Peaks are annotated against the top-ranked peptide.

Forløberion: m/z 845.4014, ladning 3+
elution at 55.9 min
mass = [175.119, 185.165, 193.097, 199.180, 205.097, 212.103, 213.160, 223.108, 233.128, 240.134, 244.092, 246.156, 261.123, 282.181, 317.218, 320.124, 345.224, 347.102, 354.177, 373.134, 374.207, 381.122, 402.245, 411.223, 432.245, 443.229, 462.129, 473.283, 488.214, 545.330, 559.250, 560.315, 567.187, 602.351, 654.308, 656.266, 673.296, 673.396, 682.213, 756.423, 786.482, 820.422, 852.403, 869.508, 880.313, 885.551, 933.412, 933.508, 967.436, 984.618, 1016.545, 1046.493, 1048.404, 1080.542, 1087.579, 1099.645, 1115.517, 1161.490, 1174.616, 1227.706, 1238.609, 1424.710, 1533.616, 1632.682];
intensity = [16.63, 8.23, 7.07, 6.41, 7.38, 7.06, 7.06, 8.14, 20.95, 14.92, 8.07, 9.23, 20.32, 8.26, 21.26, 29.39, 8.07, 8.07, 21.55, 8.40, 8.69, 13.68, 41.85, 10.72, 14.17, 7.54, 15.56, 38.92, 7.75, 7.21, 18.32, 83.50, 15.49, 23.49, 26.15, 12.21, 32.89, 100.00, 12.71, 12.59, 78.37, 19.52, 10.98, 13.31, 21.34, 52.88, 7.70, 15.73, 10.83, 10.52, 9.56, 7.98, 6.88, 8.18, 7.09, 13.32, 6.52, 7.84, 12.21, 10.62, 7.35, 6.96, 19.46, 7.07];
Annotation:
- y3+, 317.218
- y4+, 432.245
- y5+, 545.330
- y6+, 602.351
- y8+, 820.422
- y9+, 933.508
- y10+, 1080.542
- y12+, 1238.609
- b2+, 205.097
- b3+, 320.124
- b5+, 488.214
- b6+, 559.250
- b7+, 673.296
- b9+, 933.412
- b10+, 1046.493
- y8-CH4SO+, 756.423
- y9-CH4SO+, 869.508
- y10-CH4SO+, 1016.545
- y11-CH4SO+, 1087.579
- y12-CH4SO+, 1174.616
- y14-CH4SO+, 1424.710
- b7-NH3+, 656.266
- b11-H2O+, 1115.517
- int(PAA), 240.134
- int(PAAN), 354.177
- int(PYL), 374.207
Top hit: FGDPAANPYLSYSAM[Oxidation]LM[Oxidation]AGLDGIK
Confidence: 0.99
Molecular formula: C113H172N26O36S2; Monoisotopic mass: 2533.1869 Da; Intensity explained: 32%; Protein match: Glutamine synthetase (glnA, B6EGQ9); Position in protein: 361-384; Taxon: Aliivibrio salmonicida; Stretches of unproven order: F1-G2, P4-A5, P8-Y9, S11-Y12, S13-A14, M17-A18, G22-K24

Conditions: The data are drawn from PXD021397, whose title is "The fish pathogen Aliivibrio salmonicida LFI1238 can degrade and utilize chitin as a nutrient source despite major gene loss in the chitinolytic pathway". organism=Aliivibrio salmonicida LFI1238. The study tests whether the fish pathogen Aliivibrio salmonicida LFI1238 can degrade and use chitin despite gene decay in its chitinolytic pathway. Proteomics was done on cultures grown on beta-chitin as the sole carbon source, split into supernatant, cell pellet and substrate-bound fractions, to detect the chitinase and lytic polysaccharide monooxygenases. Cultures in minimal medium with 1% beta-chitin harvested at mid-exponential phase; supernatant, pellet and chitin-bound fractions; BugBuster lysis, TCA precipitation, short SDS-gel cleanup, in-gel trypsin digestion, C18 ZipTip; label-free LC-MS/MS on Q Exactive. The sample: strain: LFI1238; medium: minimal medium with 1% beta-chitin as sole carbon source; time: mid-exponential phase. Proteins were subjected to digestion with trypsin. Setup: Q Exactive, HCD.